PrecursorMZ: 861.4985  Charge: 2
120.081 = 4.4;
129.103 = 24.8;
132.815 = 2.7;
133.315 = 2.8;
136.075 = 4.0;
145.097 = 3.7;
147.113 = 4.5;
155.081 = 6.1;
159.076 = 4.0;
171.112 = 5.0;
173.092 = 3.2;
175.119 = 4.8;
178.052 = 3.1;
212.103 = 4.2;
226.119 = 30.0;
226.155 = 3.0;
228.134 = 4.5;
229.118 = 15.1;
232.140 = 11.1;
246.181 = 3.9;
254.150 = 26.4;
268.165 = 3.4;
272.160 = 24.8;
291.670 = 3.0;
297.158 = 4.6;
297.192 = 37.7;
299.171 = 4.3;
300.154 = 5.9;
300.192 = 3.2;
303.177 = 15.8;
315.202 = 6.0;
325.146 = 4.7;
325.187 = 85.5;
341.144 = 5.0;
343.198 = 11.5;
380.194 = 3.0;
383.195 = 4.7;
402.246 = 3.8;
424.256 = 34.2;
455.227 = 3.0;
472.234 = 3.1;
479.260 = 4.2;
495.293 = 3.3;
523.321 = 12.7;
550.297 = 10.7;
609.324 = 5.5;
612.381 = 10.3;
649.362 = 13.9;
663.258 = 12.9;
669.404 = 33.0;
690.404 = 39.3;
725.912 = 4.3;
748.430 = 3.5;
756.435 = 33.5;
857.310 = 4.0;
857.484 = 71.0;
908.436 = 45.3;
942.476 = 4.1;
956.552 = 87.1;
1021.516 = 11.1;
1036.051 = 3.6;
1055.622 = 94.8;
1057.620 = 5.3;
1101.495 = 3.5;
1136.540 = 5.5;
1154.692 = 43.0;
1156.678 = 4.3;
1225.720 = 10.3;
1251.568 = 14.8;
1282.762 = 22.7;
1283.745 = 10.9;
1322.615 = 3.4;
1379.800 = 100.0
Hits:
#1 LGTAPGAVVVTSGPLVAGR (99%)
Mods: none
Elemental formula: C76H132N22O23
Calculated mass: 1720.9836 Da
Residues whose order the peaks leave open: L1-G2, P5-G6, P14-L15
Assigned peaks: 175.119 is y1, 232.140 is y2, 303.177 is y3, 402.246 is y4, 612.381 is y6, 669.404 is y7, 756.435 is y8, 857.484 is y9, 956.552 is y10, 1055.622 is y11, 1154.692 is y12, 1225.720 is y13, 1379.800 is y15, 690.404 is y15(2+), 171.112 is b2, 272.160 is b3, 343.198 is b4, 254.150 is b3-H2O, 325.187 is b4-H2O, 479.260 is b6-H2O, 550.297 is b7-H2O, 649.362 is b8-H2O, 748.430 is b9-H2O, 315.202 is a4, 145.097 is TA-CO internal, 155.081 is PG internal, 159.076 is GT internal, 173.092 is TA internal, 226.119 is APG internal, 228.134 is GAV internal, 268.165 is GPL internal, 297.158 is APGA internal, 300.192 is VVT internal, 424.256 is PGAVV internal, 523.321 is PGAVVV internal

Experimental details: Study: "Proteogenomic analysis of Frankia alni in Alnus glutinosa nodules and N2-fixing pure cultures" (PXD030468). Sample organism: Frankia alni. Sample conditions: strain: ACN14a. Proteins were subjected to digestion with trypsin. Instrument used: Q Exactive HF.